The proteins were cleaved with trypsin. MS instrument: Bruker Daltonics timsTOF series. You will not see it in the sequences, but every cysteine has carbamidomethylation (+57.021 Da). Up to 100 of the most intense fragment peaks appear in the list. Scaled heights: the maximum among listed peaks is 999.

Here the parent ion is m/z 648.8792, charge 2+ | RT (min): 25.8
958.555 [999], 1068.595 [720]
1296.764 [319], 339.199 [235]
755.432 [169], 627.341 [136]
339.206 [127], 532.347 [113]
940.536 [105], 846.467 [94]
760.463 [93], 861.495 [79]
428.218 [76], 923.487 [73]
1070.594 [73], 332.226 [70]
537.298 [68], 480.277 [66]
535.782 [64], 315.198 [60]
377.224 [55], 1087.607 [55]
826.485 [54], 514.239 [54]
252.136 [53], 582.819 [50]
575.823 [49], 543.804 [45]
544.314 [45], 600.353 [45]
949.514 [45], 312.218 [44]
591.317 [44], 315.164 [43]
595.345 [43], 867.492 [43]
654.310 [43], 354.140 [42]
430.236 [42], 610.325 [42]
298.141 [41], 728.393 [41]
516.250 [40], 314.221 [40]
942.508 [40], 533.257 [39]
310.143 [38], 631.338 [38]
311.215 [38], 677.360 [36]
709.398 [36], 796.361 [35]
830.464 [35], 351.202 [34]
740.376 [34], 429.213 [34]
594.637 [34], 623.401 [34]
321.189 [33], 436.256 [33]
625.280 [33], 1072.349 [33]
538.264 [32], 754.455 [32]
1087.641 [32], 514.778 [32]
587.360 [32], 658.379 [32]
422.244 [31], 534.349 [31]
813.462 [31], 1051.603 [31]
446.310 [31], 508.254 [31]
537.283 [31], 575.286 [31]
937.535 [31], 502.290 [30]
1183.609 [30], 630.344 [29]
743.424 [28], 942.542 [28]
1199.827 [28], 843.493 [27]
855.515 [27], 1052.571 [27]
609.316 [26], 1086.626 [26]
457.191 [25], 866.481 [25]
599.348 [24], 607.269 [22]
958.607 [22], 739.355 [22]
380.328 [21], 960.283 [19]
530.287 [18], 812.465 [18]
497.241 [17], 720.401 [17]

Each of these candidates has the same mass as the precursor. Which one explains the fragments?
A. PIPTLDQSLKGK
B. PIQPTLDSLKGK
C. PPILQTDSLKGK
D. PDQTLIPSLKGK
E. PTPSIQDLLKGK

B, that is, PIQPTLDSLKGK.

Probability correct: 99%
Marked peaks: 958.555 -> y9, 1068.595 -> y10-18, 339.206 -> b3, 532.347 -> y5, 940.536 -> y9-18, 760.463 -> y7, 861.495 -> y8, 332.226 -> y3, 537.298 -> b5, 315.198 -> y3-17, 575.823 -> b11^2+, 543.804 -> y10^2+, 600.353 -> y11^2+, 314.221 -> y3-18, 321.189 -> b3-18, 436.256 -> b4, 422.244 -> y8-18^2+, 630.344 -> y6-17, 743.424 -> y7-17, 843.493 -> y8-18, 1086.626 -> y10